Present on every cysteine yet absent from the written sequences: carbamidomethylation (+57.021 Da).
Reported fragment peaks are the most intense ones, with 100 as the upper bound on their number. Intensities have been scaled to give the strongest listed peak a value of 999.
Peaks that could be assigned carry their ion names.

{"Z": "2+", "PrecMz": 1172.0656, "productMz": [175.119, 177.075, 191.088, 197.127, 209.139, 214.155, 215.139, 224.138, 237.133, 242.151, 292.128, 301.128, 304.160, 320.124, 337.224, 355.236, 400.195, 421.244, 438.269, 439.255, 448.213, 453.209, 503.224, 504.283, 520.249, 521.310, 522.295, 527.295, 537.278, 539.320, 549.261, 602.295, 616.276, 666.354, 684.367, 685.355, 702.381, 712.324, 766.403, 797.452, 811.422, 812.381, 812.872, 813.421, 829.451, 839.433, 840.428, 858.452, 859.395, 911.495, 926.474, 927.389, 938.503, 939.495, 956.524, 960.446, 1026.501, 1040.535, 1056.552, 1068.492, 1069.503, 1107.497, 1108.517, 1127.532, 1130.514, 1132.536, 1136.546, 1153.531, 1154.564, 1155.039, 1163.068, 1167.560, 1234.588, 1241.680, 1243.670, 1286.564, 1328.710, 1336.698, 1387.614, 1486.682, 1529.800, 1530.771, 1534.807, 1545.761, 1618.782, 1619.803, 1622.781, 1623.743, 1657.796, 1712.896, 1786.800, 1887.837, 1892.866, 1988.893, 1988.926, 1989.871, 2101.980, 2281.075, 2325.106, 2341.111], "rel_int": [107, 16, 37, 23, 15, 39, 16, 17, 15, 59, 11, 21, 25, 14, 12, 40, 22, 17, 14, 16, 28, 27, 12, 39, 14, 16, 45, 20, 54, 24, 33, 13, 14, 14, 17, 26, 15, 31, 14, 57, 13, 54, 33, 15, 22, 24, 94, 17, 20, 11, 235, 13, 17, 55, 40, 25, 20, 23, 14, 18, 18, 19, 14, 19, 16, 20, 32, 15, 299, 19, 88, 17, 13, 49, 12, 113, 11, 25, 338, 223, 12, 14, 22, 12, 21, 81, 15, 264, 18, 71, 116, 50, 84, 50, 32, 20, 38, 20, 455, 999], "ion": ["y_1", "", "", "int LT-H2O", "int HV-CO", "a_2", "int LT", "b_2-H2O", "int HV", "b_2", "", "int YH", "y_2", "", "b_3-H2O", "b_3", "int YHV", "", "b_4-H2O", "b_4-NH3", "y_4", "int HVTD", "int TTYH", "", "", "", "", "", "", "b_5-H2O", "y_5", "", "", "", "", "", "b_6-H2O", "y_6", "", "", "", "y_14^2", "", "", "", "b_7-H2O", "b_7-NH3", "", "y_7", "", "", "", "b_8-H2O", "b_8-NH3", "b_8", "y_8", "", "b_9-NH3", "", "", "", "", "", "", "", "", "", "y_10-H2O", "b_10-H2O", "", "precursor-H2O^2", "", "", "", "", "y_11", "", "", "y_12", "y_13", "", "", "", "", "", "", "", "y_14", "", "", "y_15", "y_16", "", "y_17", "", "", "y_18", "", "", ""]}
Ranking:
1. QLLTTYHVTDPNTFYTGSER	99%
Molecular formula: C104H155N27O35 | Mass error: -0.5 ppm | Organism: Streptomyces rimosus | Measured neutral mass: 2342.117 Da | Order not fixed by the main ion series: Q1-L2, D10-N12, G17-S18

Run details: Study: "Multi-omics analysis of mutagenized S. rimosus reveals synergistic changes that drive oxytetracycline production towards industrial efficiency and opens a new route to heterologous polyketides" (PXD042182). Source organism: Streptomyces rimosus subsp. rimosus. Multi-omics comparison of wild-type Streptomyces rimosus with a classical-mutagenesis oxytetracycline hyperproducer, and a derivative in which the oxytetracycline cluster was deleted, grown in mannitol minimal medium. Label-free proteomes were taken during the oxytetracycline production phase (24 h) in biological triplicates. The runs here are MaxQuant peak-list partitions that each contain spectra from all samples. Enzyme: trypsin. The mass spectrometer used for acquisition was Q Exactive HF. Multiply charged fragments may be listed at their singly charged m/z, since the data were charge-deconvoluted.